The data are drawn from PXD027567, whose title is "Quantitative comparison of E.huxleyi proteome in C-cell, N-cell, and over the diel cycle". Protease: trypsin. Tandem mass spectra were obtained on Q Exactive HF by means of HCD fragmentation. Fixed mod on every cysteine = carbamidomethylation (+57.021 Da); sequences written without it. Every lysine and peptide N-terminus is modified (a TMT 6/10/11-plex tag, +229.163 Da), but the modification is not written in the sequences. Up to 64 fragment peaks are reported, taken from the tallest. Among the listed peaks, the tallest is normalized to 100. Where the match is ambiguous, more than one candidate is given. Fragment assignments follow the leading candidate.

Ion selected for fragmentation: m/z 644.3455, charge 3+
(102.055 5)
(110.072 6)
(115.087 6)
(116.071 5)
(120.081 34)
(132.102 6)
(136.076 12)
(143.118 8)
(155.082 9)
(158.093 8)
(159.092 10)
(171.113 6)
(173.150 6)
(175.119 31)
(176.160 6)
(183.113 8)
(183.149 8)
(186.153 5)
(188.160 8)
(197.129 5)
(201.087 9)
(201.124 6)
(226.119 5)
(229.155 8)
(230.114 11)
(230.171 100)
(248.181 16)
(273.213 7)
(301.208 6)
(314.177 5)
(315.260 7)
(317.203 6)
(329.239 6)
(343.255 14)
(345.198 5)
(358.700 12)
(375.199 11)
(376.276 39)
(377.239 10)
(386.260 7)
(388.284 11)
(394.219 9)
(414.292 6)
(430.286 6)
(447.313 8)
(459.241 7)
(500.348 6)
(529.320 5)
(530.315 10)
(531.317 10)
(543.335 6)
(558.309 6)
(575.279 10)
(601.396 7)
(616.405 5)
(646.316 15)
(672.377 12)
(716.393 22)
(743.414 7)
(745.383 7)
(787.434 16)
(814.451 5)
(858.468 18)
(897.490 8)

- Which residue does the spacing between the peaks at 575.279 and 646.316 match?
  They sit 71.037 apart, and that matches alanine (A) (residue mass 71.037).

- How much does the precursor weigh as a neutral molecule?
  M = (m/z − 1.00728) × 3 = 1930.015 Da.

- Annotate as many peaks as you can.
  102.06 E immonium
158.09 y1-NH3
159.09 W immonium
175.12 y1
230.11 internal GTA
230.17 intact tag
375.20 y3
575.28 y5
646.32 y6
716.39 b5
745.38 y7
787.43 b6
858.47 b7

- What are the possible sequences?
    WGTAAAAVTQVAAEAER [firm]